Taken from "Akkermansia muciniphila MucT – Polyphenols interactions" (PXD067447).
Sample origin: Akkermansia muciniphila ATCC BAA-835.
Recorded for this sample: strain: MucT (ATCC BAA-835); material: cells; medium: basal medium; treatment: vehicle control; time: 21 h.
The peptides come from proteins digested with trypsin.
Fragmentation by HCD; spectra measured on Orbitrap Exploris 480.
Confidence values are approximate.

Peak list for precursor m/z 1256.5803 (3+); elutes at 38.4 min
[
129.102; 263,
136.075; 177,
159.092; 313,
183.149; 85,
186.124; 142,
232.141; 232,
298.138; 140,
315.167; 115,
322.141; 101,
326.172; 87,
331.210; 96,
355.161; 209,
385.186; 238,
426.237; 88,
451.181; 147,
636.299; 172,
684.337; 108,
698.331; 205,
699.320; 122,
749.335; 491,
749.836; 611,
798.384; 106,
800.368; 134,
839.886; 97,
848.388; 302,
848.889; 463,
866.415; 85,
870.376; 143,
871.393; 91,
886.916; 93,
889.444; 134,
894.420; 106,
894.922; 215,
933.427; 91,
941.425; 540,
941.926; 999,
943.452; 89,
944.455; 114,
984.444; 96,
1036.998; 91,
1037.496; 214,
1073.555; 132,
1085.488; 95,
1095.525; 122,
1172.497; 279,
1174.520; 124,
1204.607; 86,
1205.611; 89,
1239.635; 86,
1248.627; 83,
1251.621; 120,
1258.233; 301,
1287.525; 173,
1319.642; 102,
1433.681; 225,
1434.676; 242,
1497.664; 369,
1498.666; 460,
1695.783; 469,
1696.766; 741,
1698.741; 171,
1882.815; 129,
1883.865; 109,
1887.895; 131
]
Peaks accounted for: Imm-Y (136.075), Imm-W (159.092), internal-GK (186.124), y2 (232.141), internal-PAE (298.138), internal-EGK (315.167), b3 (322.141), internal-PLD (326.172), y3 (331.210), internal-PAEG (355.161), internal-WPT (385.186), b4 (451.181), b6 (636.299), y6 (698.331), y14^2 (749.335), y14^2 13C (749.836), y16-17^2 (839.886), y16^2 (848.388), y16^2 13C (848.889), y8 (870.376), b9 (889.444), b18^2 (894.420), b18^2 13C (894.922), y17^2 (941.425), y17^2 13C (941.926), b10-17 (943.452), b20^2 (1036.998), b20^2 13C (1037.496), b11 (1073.555), y10 (1085.488), y11 (1172.497), b12 (1204.607), b12 13C (1205.611), y12 (1287.525), b13 (1319.642), b14 (1433.681), b14 13C (1434.676), y14 (1497.664), y14 13C (1498.666), y16 (1695.783)
Hits:
1) SAYEGKPGVALMDNPAEGVWPTPLDSTNGDTCYVGR, 0.99
PTMs: none | Error: -1.4 ppm | Explained intensity: 73% | Bond coverage: 19 of 35 | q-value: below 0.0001 | Protein: Aspartate-semialdehyde dehydrogenase (asd, B2URK5) | Position in protein: 263-298 | Measured neutral mass: 3766.719 Da